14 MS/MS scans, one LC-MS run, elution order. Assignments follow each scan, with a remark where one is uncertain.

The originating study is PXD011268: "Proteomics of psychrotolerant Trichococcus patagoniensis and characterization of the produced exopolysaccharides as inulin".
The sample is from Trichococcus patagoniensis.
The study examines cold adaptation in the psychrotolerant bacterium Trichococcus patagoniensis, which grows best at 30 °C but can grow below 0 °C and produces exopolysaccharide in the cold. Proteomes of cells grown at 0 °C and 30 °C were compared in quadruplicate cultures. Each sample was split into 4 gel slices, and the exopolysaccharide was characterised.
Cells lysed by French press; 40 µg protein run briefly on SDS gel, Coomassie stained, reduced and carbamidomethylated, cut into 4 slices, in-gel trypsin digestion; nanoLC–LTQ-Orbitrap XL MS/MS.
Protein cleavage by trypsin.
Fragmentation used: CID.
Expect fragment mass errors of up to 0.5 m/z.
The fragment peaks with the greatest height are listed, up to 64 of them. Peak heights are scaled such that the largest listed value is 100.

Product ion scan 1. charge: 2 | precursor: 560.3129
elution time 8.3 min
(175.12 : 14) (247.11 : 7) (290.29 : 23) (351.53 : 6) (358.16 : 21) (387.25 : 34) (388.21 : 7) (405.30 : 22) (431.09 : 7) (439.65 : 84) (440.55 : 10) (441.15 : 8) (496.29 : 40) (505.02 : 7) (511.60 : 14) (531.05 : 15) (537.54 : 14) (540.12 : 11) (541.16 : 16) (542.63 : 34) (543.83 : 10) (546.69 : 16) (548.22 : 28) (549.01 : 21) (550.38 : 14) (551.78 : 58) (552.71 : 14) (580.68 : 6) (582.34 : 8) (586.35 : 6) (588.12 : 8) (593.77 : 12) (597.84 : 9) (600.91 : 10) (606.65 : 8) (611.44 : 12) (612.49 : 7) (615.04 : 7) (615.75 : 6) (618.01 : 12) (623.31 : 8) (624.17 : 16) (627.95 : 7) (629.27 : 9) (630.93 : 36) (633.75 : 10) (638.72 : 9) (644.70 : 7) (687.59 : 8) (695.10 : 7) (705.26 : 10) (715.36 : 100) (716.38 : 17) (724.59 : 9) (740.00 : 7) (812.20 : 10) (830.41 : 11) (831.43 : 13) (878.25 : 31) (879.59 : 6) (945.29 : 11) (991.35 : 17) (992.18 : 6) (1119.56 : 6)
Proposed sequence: KLYPAKEDR (confident)
PTMs: none | Molecular formula: C50H82N14O15 | Bonds covered: 5 of 8 | Species: Trichococcus patagoniensis
Fragment annotation: 715.36 = y6; 439.65 = y7++; 551.78 = precursor-H2O++; 496.29 = y8++; 387.25 = b3-H2O; 878.25 = y7; 290.29 = y2; 405.30 = b3; 358.16 = y6++; 991.35 = y8; 716.38 = y6 iso1; 175.12 = y1; 830.41 = b7; 992.18 = y8 iso1

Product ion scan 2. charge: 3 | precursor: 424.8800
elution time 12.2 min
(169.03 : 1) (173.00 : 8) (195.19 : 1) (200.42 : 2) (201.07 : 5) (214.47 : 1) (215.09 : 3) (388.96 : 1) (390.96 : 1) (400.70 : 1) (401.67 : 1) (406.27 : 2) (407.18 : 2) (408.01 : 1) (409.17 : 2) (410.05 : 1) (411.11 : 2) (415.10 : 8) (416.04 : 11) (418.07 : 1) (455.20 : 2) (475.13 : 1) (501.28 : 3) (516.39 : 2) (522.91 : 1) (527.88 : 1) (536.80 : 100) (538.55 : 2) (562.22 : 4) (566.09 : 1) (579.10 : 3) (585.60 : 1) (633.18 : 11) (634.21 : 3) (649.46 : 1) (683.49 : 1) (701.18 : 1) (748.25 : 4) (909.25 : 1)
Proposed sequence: AFFNGQAQHPR (likely)
Fragment annotation: 536.80 = y4 or b5; 501.28 = b9++

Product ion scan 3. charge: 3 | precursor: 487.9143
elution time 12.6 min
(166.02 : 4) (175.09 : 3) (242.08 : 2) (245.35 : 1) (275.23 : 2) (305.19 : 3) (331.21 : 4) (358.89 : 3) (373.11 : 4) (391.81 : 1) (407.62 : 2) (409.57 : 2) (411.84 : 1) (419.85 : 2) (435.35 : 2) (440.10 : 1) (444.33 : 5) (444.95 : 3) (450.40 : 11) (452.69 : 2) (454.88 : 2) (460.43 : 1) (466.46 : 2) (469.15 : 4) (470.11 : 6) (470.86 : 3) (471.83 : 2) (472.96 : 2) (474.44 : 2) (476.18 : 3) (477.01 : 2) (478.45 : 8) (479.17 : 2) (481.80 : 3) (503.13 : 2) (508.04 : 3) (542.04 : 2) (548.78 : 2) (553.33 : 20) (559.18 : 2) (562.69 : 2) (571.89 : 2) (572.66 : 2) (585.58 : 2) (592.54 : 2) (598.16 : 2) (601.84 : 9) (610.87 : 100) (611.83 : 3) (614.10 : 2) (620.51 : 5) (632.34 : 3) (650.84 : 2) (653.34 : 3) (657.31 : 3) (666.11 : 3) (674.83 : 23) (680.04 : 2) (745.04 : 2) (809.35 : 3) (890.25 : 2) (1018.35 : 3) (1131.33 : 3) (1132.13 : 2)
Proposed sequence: IKDHVMEYDRR (confident)
PTMs: none | Molecular formula: C62H100N20O19S | Bonds covered: 7 of 10 | Species: Trichococcus patagoniensis
Fragment annotation: 610.87 = y9++; 674.83 = y10++; 553.33 = y8++; 450.40 = y10+++; 601.84 = y9-H2O++; 331.21 = y2; 305.19 = y4++; 1131.33 = b9; 175.09 = y1; 435.35 = y6++; 1132.13 = b9 iso1

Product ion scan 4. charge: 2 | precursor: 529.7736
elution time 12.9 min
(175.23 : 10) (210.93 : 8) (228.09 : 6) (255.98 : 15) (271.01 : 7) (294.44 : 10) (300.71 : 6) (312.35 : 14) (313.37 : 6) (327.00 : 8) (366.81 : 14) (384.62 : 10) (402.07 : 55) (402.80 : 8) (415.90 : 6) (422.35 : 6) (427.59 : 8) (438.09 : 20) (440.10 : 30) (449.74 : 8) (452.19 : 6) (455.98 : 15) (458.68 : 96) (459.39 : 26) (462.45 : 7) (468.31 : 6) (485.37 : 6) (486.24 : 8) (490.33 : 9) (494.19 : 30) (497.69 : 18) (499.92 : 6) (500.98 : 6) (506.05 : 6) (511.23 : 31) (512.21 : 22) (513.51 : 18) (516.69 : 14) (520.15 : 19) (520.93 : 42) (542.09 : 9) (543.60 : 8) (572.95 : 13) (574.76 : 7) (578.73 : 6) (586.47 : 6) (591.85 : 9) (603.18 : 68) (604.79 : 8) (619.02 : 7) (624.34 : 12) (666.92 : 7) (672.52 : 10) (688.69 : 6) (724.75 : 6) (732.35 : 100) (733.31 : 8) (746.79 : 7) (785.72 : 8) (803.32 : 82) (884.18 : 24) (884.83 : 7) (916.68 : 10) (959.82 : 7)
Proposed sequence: AALAEYQHR (confident)
PTMs: none | Molecular formula: C46H71N15O14 | Bonds covered: 7 of 8 | Species: Trichococcus patagoniensis
Fragment annotation: 732.35 = y5; 458.68 = y7++; 803.32 = y6; 603.18 = y4; 402.07 = y6++; 520.93 = precursor-H2O++; 440.10 = y3; 494.19 = y8++; 884.18 = b8; 438.09 = b5-H2O; 455.98 = b5; 255.98 = b3; 366.81 = y5++; 175.23 = y1; 327.00 = b4; 733.31 = y5 iso1; 619.02 = b6; 228.09 = a3

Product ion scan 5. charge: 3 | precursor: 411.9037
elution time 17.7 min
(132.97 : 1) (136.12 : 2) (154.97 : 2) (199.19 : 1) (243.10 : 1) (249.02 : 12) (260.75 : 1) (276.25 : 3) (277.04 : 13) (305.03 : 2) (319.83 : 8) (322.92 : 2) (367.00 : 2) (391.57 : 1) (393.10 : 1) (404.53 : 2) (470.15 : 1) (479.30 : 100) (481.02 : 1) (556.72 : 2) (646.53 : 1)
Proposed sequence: YIPTITKGNAR (possible)
Fragment annotation: 479.30 = y9++; 277.04 = b2; 249.02 = a2; 319.83 = y9+++

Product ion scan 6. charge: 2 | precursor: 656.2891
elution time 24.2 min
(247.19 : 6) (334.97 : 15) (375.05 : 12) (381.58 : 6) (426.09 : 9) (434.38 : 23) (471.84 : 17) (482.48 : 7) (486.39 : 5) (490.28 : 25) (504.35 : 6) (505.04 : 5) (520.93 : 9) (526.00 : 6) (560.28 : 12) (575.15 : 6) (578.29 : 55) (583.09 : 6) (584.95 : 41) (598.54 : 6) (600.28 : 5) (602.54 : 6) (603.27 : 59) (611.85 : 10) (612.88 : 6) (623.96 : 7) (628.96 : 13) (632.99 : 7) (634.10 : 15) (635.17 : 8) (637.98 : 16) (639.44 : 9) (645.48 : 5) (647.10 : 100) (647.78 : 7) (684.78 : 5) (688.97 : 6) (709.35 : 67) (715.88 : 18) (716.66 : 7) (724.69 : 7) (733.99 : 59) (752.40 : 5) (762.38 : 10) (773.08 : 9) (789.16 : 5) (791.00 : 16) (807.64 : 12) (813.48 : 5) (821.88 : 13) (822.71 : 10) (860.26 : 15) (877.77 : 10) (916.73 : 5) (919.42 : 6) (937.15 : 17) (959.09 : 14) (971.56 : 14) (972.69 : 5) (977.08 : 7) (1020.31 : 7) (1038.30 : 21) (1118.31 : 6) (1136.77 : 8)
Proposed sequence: SGETDIMGSVC(cam)R (confident)
PTMs: carbamidomethylation on C11 | Molecular formula: C50H86N16O21S2 | Bonds covered: 7 of 11 | Species: Trichococcus patagoniensis
Fragment annotation: 647.10 = precursor-H2O++; 709.35 = y6; 603.27 = b6; 733.99 = b7; 578.29 = y5; 490.28 = b5; 1038.30 = y9; 937.15 = y8; 791.00 = b8; 860.26 = b9-H2O; 334.97 = y2; 375.05 = b4; 773.08 = b8-H2O; 520.93 = y4; 1020.31 = y9-H2O; 919.42 = y8-H2O

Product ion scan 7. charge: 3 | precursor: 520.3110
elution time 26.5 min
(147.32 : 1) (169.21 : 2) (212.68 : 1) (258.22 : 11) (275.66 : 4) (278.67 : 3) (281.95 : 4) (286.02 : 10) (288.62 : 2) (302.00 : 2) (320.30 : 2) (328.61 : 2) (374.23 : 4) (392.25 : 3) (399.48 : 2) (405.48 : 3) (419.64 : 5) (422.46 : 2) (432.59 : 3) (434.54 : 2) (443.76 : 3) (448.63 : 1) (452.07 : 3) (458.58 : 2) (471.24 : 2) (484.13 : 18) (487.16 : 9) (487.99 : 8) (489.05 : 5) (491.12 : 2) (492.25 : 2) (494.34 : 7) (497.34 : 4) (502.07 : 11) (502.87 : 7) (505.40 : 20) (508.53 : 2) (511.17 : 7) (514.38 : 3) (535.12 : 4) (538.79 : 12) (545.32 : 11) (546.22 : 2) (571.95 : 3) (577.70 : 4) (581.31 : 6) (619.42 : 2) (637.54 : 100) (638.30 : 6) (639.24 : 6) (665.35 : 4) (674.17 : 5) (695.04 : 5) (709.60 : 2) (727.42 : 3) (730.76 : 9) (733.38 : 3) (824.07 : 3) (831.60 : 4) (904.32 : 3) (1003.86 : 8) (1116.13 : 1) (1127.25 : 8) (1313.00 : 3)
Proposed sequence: VWIYRGEVLPAKK (confident)
PTMs: none | Molecular formula: C75H119N19O17 | Bonds covered: 4 of 12 | Species: Trichococcus patagoniensis
Fragment annotation: 637.54 = y11++; 502.07 = b8++; 258.22 = a2 or y2-NH3; 545.32 = b4-NH3; 286.02 = b2; 730.76 = y12++; 278.67 = y5++; 904.32 = b7; 546.22 = b4-NH3 iso1

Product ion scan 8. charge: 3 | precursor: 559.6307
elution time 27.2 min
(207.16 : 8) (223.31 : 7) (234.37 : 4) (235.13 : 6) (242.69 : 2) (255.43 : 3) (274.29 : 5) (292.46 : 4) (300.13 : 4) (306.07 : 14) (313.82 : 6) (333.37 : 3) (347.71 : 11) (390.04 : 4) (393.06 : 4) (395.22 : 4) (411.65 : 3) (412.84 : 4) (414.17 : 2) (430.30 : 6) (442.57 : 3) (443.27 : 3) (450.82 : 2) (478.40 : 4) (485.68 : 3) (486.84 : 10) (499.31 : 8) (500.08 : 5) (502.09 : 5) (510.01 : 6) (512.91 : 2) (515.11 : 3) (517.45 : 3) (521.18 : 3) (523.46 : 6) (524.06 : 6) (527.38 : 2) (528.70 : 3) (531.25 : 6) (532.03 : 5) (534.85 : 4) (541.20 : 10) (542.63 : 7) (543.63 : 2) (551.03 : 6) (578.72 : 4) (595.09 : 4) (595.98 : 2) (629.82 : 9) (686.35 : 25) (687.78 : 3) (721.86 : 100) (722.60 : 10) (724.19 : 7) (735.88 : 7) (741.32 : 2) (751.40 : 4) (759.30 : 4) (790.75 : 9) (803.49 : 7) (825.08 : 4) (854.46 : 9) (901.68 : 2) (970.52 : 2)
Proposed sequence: AYAIDATAAVAEAQRR (probable)
PTMs: none | Molecular formula: C71H117N23O24 | Bonds covered: 5 of 15 | Species: Trichococcus patagoniensis
Fragment annotation: 721.86 = y14++; 686.35 = y13++; 306.07 = b3; 629.82 = y12++; 207.16 = a2; 803.49 = y15++; 235.13 = b2; 450.82 = y8++

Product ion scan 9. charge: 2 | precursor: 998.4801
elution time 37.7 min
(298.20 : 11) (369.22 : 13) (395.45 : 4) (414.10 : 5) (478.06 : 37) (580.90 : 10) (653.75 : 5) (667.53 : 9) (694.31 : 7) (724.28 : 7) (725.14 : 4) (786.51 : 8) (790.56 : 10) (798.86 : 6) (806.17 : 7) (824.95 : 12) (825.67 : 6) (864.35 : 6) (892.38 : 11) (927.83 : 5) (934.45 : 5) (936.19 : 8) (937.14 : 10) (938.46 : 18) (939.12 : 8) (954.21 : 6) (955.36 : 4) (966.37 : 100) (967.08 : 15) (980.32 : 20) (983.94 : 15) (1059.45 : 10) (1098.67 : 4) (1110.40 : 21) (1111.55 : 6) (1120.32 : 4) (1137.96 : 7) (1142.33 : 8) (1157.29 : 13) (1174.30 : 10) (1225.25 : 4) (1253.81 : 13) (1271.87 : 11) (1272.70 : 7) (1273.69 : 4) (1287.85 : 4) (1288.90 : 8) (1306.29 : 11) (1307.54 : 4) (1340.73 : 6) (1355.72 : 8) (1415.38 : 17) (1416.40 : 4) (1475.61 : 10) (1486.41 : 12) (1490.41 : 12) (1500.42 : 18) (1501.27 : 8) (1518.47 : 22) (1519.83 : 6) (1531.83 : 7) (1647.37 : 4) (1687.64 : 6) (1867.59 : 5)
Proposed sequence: (pyro)-QTPAEALKDGYDFVPM(ox)SK (confident)
PTMs: cyclisation to pyroglutamate on the N-terminus and oxidation on M16 | Molecular formula: C89H134N20O30S | Bonds covered: 9 of 17 | Species: Trichococcus patagoniensis
Fragment annotation: 966.37 = a10; 478.06 = y4; 1518.47 = b14; 1500.42 = b14-H2O; 1415.38 = y12; 1157.29 = b11; 1490.41 = a14; 1486.41 = y13; 892.38 = y16++; 1174.30 = y10; 937.14 = b9; 1059.45 = y9; 580.90 = b6; 1501.27 = b14-H2O iso1; 724.28 = y6; 694.31 = b7; 1867.59 = y17-NH3; 725.14 = y6 iso1; 1416.40 = y12 iso1

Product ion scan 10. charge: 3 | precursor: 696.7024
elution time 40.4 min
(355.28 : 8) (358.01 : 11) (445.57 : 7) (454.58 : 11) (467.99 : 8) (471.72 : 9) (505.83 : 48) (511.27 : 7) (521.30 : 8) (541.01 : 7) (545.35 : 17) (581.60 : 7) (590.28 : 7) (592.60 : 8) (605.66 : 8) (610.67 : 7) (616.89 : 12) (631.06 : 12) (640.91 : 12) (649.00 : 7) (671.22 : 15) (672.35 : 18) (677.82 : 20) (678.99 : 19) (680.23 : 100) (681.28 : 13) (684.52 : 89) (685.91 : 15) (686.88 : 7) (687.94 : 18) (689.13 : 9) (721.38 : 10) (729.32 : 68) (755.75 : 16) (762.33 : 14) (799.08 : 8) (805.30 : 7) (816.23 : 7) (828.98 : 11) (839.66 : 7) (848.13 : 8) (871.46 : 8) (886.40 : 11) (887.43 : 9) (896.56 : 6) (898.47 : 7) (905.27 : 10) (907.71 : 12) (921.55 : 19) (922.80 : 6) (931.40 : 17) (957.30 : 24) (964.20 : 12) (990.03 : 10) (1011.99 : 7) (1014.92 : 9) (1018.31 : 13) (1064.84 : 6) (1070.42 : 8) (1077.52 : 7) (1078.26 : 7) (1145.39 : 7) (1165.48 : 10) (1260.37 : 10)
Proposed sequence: EVM(ox)PATFLIAGNVGTPEAVR (probable)
PTMs: oxidation on M3 | Molecular formula: C92H150N24O29S | Bonds covered: 9 of 19 | Species: Trichococcus patagoniensis
Fragment annotation: 680.23 = b13++; 729.32 = y7; 957.30 = b19++; 921.55 = y18-H2O++; 672.35 = y6; 545.35 = b10++; 1018.31 = b9; 631.06 = b12++; 358.01 = b3-H2O; 905.27 = b8; 471.72 = y9++; 592.60 = y12++; 799.08 = b16-H2O++; 1070.42 = y11; 848.13 = y17-H2O++; 649.00 = y13++

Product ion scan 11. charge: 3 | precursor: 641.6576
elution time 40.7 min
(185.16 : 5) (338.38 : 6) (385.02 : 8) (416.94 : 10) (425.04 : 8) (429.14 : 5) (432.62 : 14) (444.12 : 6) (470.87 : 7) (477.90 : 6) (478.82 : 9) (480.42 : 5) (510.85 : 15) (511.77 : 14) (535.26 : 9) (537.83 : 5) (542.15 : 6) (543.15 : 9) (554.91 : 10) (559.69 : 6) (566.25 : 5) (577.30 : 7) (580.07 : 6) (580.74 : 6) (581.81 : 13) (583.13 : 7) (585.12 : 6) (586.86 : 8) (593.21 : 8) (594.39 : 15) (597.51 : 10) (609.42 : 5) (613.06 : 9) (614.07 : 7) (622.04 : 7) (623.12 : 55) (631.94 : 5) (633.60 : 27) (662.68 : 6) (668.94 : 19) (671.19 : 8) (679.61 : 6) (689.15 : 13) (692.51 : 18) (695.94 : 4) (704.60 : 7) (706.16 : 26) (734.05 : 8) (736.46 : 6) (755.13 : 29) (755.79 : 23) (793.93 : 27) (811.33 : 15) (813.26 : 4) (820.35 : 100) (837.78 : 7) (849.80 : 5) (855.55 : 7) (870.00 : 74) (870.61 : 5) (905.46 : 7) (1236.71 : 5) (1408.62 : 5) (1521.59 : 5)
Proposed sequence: ALVEVDGDMEKAVDYLR (probable)
PTMs: none | Molecular formula: C83H135N21O29S | Bonds covered: 7 of 16 | Species: Trichococcus patagoniensis
Fragment annotation: 820.35 = y14++; 870.00 = y15++; 706.16 = y12++; 755.79 = y13++; 811.33 = y14-H2O++; 594.39 = b11++; 432.62 = y7++; 736.46 = y6; 679.61 = b13++; 609.42 = b6-H2O; 185.16 = b2; 566.25 = y4

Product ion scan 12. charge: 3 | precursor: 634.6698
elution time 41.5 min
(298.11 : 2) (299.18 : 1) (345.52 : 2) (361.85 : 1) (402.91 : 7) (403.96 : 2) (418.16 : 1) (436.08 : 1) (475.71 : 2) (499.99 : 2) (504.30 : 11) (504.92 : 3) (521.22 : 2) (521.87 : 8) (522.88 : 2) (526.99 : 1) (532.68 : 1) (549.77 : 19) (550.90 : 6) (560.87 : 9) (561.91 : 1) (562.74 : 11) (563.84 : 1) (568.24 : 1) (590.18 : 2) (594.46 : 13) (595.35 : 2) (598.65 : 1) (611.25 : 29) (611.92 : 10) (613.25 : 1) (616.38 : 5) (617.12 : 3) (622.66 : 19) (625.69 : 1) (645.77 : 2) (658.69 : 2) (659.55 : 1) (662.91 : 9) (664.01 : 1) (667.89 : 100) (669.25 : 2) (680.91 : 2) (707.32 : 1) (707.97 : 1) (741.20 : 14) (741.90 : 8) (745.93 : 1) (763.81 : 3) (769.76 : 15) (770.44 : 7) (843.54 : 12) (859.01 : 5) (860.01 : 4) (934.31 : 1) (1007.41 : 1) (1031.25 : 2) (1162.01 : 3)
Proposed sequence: ESFGFLTLGDLKPGQHR (confident)
PTMs: none | Molecular formula: C86H132N24O25 | Bonds covered: 9 of 16 | Species: Trichococcus patagoniensis
Fragment annotation: 667.89 = y12++; 611.25 = y11++; 769.76 = y14++; 741.20 = y13++; 594.46 = y5; 843.54 = y15++; 562.74 = y15+++; 504.30 = y9++; 560.87 = y10++; 645.77 = b12-H2O++; 475.71 = y8++; 595.35 = y5 iso1

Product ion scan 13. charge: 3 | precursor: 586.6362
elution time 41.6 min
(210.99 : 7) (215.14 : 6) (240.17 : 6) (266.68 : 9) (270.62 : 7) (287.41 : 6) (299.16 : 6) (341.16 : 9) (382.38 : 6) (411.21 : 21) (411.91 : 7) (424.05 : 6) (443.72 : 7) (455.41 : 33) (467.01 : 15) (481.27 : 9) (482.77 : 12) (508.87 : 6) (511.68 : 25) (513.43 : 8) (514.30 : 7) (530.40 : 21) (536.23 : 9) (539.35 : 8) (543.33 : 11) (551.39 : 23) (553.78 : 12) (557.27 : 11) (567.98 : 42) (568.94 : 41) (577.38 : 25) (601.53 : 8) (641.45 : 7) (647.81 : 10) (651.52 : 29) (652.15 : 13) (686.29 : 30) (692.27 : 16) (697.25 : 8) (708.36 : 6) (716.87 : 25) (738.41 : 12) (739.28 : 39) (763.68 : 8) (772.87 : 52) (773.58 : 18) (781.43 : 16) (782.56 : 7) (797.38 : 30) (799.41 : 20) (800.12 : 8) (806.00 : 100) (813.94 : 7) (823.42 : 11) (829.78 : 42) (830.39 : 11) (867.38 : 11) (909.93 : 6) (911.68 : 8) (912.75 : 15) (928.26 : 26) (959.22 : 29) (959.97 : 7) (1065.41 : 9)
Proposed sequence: DM(ox)PLEDIEIETPLVK (probable)
PTMs: oxidation on M2 | Molecular formula: C77H128N16O28S | Bonds covered: 6 of 14 | Species: Trichococcus patagoniensis
Fragment annotation: 806.00 = b14++; 739.28 = y13-H2O++; 686.29 = y6; 797.38 = b14-H2O++; 959.22 = b8; 651.52 = b11++; 928.26 = y8; 799.41 = y7; 557.27 = y5; 830.39 = b7; 341.16 = y3-H2O; 601.53 = b10++

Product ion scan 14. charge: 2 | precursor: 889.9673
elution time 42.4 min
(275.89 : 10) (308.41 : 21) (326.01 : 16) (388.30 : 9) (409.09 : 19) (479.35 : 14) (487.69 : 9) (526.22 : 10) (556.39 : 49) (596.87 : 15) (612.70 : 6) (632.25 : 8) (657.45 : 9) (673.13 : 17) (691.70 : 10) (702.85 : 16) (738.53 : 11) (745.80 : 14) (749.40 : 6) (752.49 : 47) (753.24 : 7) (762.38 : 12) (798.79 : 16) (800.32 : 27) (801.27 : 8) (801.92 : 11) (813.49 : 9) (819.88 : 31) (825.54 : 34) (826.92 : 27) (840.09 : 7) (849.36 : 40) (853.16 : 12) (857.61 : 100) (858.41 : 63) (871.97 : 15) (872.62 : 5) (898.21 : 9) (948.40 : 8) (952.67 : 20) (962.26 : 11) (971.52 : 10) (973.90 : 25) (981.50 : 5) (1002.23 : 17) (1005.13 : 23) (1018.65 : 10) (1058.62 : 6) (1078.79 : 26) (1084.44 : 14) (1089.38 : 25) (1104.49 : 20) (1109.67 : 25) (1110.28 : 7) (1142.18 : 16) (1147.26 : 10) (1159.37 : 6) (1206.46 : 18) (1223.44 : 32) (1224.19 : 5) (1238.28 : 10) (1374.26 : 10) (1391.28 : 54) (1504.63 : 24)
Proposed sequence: M(ox)QNGGWAFAMIPAIKK (probable)
PTMs: oxidation on M1 | Molecular formula: C81H127N21O20S2 | Bonds covered: 8 of 15 | Species: Trichococcus patagoniensis
Fragment annotation: 1391.28 = b13; 556.39 = y5; 752.49 = y14++; 1223.44 = b11; 800.32 = y7; 1089.38 = y10; 1504.63 = b14; 1206.46 = b11-NH3; 673.13 = b6-NH3; 962.26 = b9-NH3; 275.89 = b2; 1018.65 = y9; 388.30 = y3; 801.27 = y7 iso1; 1110.28 = b10